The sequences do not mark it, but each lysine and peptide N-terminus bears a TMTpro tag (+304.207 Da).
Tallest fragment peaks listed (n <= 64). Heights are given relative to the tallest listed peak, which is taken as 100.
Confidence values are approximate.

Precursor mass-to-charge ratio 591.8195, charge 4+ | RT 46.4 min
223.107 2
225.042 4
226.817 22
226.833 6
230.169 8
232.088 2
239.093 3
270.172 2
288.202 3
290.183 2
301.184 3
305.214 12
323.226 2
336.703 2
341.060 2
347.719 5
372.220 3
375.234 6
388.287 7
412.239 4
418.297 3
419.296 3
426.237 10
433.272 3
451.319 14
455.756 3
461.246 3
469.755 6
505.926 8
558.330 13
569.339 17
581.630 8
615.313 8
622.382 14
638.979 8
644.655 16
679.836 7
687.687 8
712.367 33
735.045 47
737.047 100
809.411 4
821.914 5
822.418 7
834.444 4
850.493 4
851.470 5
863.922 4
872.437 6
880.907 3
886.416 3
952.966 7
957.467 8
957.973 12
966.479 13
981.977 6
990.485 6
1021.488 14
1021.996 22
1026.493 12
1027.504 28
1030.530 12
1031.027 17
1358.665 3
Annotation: 305.21: whole tag, 426.24: b5^2+, 451.32: y1, 461.25: b6-NH3^2+, 469.76: b6^2+, 558.33: b3-NH3, 581.63: b12^3+, 615.31: b8^2+, 622.38: y3, 679.84: b9^2+, 821.91: y11^2+, 822.42: y11^2+ iso1, 834.44: b5-NH3, 850.49: y5, 851.47: b5, 957.47: b14^2+, 957.97: b14^2+ iso1, 1358.67: b9
Best match: RGGFESYQERVEGNK (99%)
Modified residues: only the fixed ones
Molecular formula: C90[13C]14H164N26[15N]4O32
Theoretical neutral mass: 2363.2479 Da

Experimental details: Protease used: trypsin. The data come from Orbitrap Fusion Lumos.